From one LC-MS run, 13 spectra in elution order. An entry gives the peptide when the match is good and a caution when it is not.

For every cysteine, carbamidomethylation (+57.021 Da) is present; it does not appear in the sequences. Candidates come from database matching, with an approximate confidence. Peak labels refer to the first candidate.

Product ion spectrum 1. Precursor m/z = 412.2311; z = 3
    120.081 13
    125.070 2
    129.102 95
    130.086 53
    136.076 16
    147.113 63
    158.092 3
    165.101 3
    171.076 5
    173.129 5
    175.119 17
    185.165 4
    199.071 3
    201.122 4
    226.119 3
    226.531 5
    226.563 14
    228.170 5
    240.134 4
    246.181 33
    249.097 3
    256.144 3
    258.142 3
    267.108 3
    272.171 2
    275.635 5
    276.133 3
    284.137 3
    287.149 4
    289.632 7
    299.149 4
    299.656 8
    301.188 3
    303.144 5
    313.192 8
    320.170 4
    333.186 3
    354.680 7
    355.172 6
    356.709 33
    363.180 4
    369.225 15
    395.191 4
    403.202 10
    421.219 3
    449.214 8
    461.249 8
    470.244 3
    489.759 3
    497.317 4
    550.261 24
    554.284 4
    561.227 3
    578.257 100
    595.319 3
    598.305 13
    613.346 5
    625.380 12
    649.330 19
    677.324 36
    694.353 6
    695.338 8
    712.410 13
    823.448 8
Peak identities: -
Top candidate: no reliable match

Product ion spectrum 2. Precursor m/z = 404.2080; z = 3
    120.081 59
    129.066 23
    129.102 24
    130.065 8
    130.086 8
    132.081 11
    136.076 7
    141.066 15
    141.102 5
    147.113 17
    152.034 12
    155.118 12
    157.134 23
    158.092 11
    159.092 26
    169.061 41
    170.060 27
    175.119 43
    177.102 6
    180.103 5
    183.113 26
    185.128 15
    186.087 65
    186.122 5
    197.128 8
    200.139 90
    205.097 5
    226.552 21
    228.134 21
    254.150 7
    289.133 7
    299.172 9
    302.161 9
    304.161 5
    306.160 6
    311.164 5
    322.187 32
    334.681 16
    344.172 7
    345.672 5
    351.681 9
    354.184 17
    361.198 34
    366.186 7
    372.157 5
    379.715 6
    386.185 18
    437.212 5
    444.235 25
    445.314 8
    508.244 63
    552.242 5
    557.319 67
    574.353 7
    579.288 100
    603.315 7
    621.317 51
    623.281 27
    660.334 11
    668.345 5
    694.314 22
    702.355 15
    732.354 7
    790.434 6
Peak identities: 557.319 is y5-17, 120.081 is imm. F, 159.092 is imm. W, 129.102 is y1-18, 147.113 is y1, 130.086 is y1-17, 445.314 is y4, 574.353 is y5, 306.160 is a2, 790.434 is y7
Top candidate: WFSSEEGKIK
Confidence: fairly high, 90%
Looks chimeric with: LAADDFR [z=2] - 175.119 is y1, 185.128 is b2, 322.187 is y2, 437.212 is y3, 552.242 is y4, 623.281 is y5, 694.314 is y6

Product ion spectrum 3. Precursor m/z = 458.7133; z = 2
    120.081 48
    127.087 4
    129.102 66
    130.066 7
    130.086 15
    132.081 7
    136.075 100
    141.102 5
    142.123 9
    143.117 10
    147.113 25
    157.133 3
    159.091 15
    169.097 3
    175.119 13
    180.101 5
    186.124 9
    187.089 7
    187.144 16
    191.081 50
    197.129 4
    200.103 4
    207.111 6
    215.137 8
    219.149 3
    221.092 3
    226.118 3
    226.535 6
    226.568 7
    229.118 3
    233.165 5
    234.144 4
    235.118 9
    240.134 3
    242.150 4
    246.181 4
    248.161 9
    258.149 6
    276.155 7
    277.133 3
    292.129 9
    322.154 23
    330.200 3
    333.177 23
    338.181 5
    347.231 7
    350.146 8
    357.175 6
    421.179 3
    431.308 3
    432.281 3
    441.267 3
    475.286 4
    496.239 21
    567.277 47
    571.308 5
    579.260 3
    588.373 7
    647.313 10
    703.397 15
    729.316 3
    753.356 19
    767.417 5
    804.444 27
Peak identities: 136.075 is imm. Y, 129.102 is y1-18, 567.277 is y5, 147.113 is y1, 333.177 is y3, 322.154 is a2, 496.239 is y4, 753.356 is y6, 159.091 is imm. W, 130.086 is y1-17, 292.129 is internal-AYG, 350.146 is b2, 276.155 is y2
Top candidate: YWAYGEK
Confidence: high, 99%
Looks chimeric with: ITDLQLSK [z=2] - 215.137 is b2, 234.144 is y2, 347.231 is y3, 475.286 is y4, 571.308 is b5, 588.373 is y5, 703.397 is y6, 804.444 is y7

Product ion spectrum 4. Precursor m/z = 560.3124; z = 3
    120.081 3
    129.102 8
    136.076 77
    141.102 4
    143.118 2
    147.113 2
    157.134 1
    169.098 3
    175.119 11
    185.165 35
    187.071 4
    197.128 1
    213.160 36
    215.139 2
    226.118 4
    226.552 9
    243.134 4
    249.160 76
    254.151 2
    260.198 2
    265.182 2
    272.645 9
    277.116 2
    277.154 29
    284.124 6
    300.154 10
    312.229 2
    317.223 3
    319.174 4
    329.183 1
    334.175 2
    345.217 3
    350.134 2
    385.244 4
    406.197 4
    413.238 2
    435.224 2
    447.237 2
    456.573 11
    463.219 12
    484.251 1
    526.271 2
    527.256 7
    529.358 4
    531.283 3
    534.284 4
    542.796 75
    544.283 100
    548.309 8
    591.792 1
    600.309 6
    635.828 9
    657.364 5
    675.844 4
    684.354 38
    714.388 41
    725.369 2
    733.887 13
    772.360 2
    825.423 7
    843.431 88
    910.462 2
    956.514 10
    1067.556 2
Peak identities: 542.796 is y9(2+), 684.354 is y12(2+), 213.160 is b2, 185.165 is a2, 733.887 is y13(2+), 456.573 is y12(3+), 175.119 is y1, 635.828 is y11(2+), 284.124 is internal-PAD, 600.309 is y10(2+), 534.284 is y9-17(2+), 675.844 is y12-17(2+), 529.358 is y4, 1067.556 is y9-17, 312.229 is b3, 265.182 is y4(2+), 725.369 is y13-17(2+), 591.792 is y10-17(2+)
Top candidate: VIVPADPNQTDRVVR
Confidence: high, 99%
Looks chimeric with: YLEGIPQGSR [z=2] - 277.154 is b2, 319.174 is y3, 406.197 is b3, 463.219 is b4, 544.283 is y5, 657.364 is y6, 714.388 is y7, 843.431 is y8, 956.514 is y9

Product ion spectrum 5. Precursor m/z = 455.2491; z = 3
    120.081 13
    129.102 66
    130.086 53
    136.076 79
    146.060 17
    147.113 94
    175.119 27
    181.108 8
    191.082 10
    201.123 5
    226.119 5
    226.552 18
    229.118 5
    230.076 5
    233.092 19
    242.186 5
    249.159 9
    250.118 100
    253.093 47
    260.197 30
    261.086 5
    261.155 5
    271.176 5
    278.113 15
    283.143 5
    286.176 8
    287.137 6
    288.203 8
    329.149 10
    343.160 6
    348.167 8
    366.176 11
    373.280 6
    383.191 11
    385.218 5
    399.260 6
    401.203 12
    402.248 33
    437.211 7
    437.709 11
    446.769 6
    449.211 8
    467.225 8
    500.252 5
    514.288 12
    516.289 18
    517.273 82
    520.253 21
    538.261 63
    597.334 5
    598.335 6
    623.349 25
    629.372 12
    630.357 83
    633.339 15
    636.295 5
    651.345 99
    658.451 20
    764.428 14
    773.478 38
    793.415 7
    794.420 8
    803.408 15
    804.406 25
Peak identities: 136.076 is imm. Y, 402.248 is y3, 175.119 is y1, 516.289 is y4, 629.372 is y5, 288.203 is y2, 385.218 is y3-17, 271.176 is y2-17, 636.295 is b5, 226.119 is b2-17
Top candidate: KNYETVLNNIR
Confidence: fairly high, 90%
Looks chimeric with: HDLTALIK [z=2] - 147.113 is y1, 253.093 is b2, 260.197 is y2, 366.176 is b3, 373.280 is y3, 467.225 is b4, 538.261 is b5, 651.345 is b6, 658.451 is y6, 764.428 is b7, 773.478 is y7

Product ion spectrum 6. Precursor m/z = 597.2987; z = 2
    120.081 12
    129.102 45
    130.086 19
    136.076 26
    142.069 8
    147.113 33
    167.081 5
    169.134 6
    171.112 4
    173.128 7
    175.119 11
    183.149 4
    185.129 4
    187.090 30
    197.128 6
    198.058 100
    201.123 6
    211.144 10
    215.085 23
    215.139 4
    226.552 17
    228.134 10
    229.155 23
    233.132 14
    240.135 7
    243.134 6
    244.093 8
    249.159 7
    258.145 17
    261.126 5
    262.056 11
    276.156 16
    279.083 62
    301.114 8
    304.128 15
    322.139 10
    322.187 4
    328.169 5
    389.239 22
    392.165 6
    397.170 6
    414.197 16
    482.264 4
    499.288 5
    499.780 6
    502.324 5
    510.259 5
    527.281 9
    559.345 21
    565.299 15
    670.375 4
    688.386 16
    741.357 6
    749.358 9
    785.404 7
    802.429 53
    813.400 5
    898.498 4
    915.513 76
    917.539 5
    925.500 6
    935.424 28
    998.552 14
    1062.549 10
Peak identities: 915.513 is y8, 279.083 is b2, 802.429 is y7, 129.102 is y1-18, 147.113 is y1, 215.085 is b2-64, 389.239 is y3, 559.345 is y5, 130.086 is y1-17, 258.145 is y2-18, 276.156 is y2, 688.386 is y6, 414.197 is internal-INEG, 565.299 is parent-64(2+), 998.552 is y9-64, 1062.549 is y9, 301.114 is internal-NEG, 785.404 is y7-17, 741.357 is b7-64, 392.165 is b3, 328.169 is b3-64, 502.324 is y4, 670.375 is y6-18
Top candidate: MM(ox)INEGLLEK
Confidence: fairly high, 95%

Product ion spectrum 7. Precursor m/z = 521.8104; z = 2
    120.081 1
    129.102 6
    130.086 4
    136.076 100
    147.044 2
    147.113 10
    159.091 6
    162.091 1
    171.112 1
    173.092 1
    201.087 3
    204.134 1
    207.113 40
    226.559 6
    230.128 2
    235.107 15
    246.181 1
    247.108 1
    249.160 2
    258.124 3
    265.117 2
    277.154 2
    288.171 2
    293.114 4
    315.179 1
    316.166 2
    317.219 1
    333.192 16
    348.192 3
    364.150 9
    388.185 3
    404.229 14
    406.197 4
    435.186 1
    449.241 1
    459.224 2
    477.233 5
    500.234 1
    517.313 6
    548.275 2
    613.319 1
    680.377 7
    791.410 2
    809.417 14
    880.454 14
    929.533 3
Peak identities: 147.113 is y1, 129.102 is y1-18, 130.086 is y1-17, 929.533 is y9, 204.134 is y2, 171.112 is b2, 613.319 is b6, 317.219 is y3
Top candidate: IGDEVVLIGK
Confidence: fairly high, 90%
Looks chimeric with: YAEYIAWK [z=2] - 235.107 is b2, 333.192 is y2, 364.150 is b3, 404.229 is y3, 517.313 is y4, 680.377 is y5, 809.417 is y6, 880.454 is y7

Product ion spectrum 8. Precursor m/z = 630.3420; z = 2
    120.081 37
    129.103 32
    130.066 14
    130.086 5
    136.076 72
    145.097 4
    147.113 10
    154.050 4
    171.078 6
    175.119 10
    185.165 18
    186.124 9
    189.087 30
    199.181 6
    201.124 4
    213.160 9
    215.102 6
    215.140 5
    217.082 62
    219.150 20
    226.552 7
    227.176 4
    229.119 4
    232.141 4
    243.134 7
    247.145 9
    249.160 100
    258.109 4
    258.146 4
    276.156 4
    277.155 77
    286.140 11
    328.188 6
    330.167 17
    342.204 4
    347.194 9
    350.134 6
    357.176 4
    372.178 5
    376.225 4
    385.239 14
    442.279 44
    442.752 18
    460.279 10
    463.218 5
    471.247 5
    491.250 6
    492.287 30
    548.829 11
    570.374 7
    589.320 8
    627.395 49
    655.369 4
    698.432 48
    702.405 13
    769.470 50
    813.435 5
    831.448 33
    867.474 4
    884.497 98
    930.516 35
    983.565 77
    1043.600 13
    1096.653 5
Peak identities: 217.082 is b2, 930.516 is y8, 831.448 is y7, 129.103 is y1-18, 189.087 is a2, 330.167 is b3, 702.405 is y6, 1043.600 is y9, 147.113 is y1, 460.279 is y4, 347.194 is y3, 589.320 is y5, 130.086 is y1-17, 813.435 is y7-18, 372.178 is internal-ELE, 471.247 is internal-EIVE, 258.146 is y2-18, 276.156 is y2, 342.204 is internal-EIV
Top candidate: SEIVELELAEK
Confidence: high, 99%

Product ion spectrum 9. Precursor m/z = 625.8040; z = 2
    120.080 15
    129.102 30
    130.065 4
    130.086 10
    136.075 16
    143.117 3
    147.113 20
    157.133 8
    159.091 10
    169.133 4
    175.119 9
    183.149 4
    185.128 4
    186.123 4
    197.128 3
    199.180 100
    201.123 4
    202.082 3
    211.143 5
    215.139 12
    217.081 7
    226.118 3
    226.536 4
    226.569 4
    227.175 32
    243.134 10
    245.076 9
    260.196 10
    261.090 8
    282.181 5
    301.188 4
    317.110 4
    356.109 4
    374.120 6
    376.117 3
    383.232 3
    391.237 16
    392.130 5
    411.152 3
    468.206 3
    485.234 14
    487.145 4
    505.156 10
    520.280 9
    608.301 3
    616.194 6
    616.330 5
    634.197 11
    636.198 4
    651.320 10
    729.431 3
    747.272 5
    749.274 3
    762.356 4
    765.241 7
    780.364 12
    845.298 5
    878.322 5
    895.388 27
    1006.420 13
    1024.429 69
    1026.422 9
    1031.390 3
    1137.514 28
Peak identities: 199.180 is a2, 1024.429 is y8, 227.175 is b2, 129.102 is y1-18, 1137.514 is y9, 895.388 is y7, 147.113 is y1, 391.237 is y3, 1006.420 is y8-18, 780.364 is y6, 215.139 is internal-LE-28, 130.086 is y1-17, 651.320 is y5, 260.196 is y2, 243.134 is internal-LE, 505.156 is internal-EDEM, 245.076 is internal-ED, 520.280 is y4, 261.090 is internal-EM, 217.081 is internal-ED-28, 374.120 is internal-EDE, 392.130 is internal-MEM, 356.109 is internal-EDE-18, 762.356 is y6-18, 376.117 is internal-DEM
Top candidate: ILEDEMEMLK
Confidence: high, 99%

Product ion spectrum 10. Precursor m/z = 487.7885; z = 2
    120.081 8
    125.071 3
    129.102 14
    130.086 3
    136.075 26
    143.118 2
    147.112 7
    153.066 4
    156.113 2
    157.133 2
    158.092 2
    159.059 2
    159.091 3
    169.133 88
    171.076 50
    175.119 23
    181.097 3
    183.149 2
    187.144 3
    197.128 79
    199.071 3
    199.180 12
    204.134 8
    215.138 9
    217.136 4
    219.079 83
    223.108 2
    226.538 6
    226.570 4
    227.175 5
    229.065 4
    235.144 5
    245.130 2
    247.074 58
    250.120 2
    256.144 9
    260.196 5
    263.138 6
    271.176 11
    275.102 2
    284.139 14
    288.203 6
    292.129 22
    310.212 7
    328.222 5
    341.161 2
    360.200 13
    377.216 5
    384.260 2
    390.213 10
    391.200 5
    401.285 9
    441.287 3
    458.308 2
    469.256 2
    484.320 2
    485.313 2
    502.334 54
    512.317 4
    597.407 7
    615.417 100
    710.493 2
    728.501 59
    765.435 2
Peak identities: 615.417 is y5, 219.079 is a2, 197.128 is internal-LT-18, 728.501 is y6, 247.074 is b2, 502.334 is y4, 175.119 is y1, 199.180 is internal-IL-28, 271.176 is y2-17, 401.285 is y3, 215.138 is internal-LT, 597.407 is y5-18, 310.212 is internal-ILT-18, 288.203 is y2, 227.175 is internal-IL, 328.222 is internal-ILT, 217.136 is internal-MI-28, 229.065 is b2-18, 187.144 is internal-LT-28, 384.260 is y3-17, 158.092 is y1-17, 484.320 is y4-18, 710.493 is y6-18, 245.130 is internal-MI
Top candidate: DMILTIIR
Confidence: high, 99%

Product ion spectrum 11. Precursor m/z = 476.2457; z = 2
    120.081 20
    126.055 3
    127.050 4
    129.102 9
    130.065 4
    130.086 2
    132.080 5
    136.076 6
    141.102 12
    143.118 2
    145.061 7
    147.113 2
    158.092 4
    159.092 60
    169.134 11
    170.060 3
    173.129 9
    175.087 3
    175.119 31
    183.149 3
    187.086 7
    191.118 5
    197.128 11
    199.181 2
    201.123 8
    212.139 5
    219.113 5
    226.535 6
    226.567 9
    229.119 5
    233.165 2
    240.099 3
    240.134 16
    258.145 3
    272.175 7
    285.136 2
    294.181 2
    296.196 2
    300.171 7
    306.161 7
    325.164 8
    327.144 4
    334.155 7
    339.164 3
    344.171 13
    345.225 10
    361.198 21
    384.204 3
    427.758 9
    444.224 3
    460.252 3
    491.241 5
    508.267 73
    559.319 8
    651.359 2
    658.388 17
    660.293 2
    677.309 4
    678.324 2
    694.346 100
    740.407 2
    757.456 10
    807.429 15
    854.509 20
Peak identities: 694.346 is y4, 508.267 is y3, 159.092 is imm. W, 175.119 is y1, 361.198 is y2, 120.081 is imm. F, 240.134 is b3-18, 807.429 is y5, 344.171 is y2-17, 173.129 is internal-SL-28, 201.123 is internal-SL, 272.175 is internal-LW-28, 145.061 is b2, 300.171 is internal-LW, 306.161 is internal-WF-28, 334.155 is internal-WF, 491.241 is y3-17, 158.092 is y1-17, 127.050 is b2-18, 258.145 is b3, 444.224 is b4, 339.164 is y4-17(2+)
Top candidate: GSLWFWR
Confidence: high, 99%

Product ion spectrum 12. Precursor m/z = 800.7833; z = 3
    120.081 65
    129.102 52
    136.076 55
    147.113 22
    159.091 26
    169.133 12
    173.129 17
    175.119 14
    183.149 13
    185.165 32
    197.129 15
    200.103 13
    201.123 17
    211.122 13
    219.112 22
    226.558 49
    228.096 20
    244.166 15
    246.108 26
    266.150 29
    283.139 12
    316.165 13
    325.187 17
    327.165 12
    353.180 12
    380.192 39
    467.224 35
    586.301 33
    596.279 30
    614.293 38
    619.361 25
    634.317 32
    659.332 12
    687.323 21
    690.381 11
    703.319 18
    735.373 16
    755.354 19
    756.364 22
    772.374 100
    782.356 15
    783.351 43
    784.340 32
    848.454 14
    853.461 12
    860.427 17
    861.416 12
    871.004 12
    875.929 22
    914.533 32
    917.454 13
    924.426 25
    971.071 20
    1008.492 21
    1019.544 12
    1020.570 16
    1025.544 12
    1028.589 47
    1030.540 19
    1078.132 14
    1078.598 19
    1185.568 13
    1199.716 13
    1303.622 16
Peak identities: 129.102 is y1-18, 1028.589 is y18(2+), 914.533 is y16(2+), 246.108 is b3, 147.113 is y1, 971.071 is y17(2+), 228.096 is b3-18, 1078.132 is y19(2+), 1199.716 is y10, 871.004 is y15(2+), 327.165 is b4-18
Top candidate: SGTVDLSTLNNVKDILNKVELK
Confidence: fairly high, 90%

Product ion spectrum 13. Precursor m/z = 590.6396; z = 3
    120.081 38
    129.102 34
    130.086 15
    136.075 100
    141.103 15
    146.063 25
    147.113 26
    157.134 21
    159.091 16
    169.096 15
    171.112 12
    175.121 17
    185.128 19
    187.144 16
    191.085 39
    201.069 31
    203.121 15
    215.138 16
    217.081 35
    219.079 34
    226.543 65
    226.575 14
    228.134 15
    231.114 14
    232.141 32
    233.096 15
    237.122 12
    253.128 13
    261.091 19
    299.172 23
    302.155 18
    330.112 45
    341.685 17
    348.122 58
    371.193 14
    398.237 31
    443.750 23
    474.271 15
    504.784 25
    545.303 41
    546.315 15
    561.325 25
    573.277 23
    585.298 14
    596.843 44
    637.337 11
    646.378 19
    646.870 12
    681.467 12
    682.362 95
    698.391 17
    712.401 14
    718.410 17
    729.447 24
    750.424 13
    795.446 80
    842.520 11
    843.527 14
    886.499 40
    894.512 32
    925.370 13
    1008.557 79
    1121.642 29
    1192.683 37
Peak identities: 682.362 is y6, 795.446 is y7, 1008.557 is y9, 348.122 is b3, 330.112 is b3-18, 596.843 is y11(2+), 545.303 is y5, 191.085 is a2, 1192.683 is y11, 217.081 is internal-SE, 219.079 is b2, 894.512 is y8, 232.141 is y2, 398.237 is internal-VAIN, 201.069 is b2-18, 1121.642 is y10, 504.784 is y9(2+), 561.325 is y10(2+), 299.172 is internal-AIN, 157.134 is internal-AI-28, 185.128 is internal-AI, 261.091 is internal-EM, 646.378 is y12(2+), 302.155 is internal-MVA, 341.685 is y6(2+), 175.121 is y1, 474.271 is y4, 203.121 is internal-MV-28, 228.134 is internal-IN, 233.096 is internal-EM-28, 371.193 is internal-ALEG, 231.114 is internal-MV, 171.112 is internal-VA
Top candidate: MSEMVAINVIHALEGR
Confidence: high, 99%

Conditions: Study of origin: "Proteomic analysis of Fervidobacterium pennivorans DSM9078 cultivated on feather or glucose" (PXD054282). In terms of species, the sample is from Fervidobacterium pennivorans DSM 9078. Experimental condition: strain: DSM 9078; genome: CP003260. The proteins underwent trypsin digestion. Measurements were performed with Orbitrap Exploris 480 as the instrument.